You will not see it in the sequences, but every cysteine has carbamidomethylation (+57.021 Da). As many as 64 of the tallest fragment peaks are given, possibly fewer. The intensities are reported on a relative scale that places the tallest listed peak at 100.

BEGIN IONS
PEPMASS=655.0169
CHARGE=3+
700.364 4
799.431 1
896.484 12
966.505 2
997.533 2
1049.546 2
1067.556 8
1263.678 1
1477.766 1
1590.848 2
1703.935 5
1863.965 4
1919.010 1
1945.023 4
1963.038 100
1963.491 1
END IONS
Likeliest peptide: VCLLHEK[hydroxyisobutyryl]TPVSEHVTK, probability 0.85
Modifications: hydroxyisobutyrylation on K7; Chemical formula: C86H143N23O27S; Monoisotopic mass: 1962.0244 Da; Matched intensity: 96%; Bond coverage: 8 of 15; Protein match: Albumin (Alb, P07724); Residues: 484-499; Measured neutral mass: 1962.029 Da; Stretches of unproven order: H5-K7, S11-K16
Assigned peaks: 700.36: y_6+, 799.43: y_7+, 896.48: y_8+, 966.51: b_7+, 997.53: y_9+, 1049.55: b_8-H2O+, 1067.56: b_8+, 1263.68: b_10+, 1477.77: y_12+, 1590.85: y_13+, 1703.94: y_14+, 1863.97: y_15+, 1963.04: precursor+

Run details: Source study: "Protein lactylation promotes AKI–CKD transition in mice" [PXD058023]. Taxon: Mus musculus. Conditions of this sample: material: kidney. The proteins underwent trypsin digestion. Instrument = timsTOF Pro. Fragment m/z values are singly charged equivalents where a charge could be assigned, and as recorded otherwise.